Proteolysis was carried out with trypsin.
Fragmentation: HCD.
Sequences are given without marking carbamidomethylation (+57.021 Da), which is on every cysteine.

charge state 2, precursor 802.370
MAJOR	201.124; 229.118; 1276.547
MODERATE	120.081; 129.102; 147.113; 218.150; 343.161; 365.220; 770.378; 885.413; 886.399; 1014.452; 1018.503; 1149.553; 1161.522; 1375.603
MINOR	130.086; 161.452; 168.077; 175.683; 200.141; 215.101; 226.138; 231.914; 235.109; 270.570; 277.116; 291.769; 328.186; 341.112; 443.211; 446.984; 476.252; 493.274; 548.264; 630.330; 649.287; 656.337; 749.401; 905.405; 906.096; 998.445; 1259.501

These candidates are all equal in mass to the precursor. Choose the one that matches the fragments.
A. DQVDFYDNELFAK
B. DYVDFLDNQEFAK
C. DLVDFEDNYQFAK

The answer is C, DLVDFEDNYQFAK. Matched ions (b and y): 4 for A, 3 for B and 14 for C.

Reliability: secure, 99%
Fragment matches: {"120.081": "F immonium", "129.102": "y1-H2O", "130.086": "y1-NH3", "147.113": "y1", "200.141": "y2-H2O", "201.124": "a2", "215.101": "int. VD", "218.150": "y2", "229.118": "b2", "277.116": "int. FE", "328.186": "b3", "365.220": "y3", "443.211": "b4", "476.252": "y4-NH3", "493.274": "y4", "656.337": "y5", "770.378": "y6", "885.413": "y7", "1014.452": "y8", "1161.522": "y9", "1259.501": "y10-NH3", "1276.547": "y10", "1375.603": "y11"}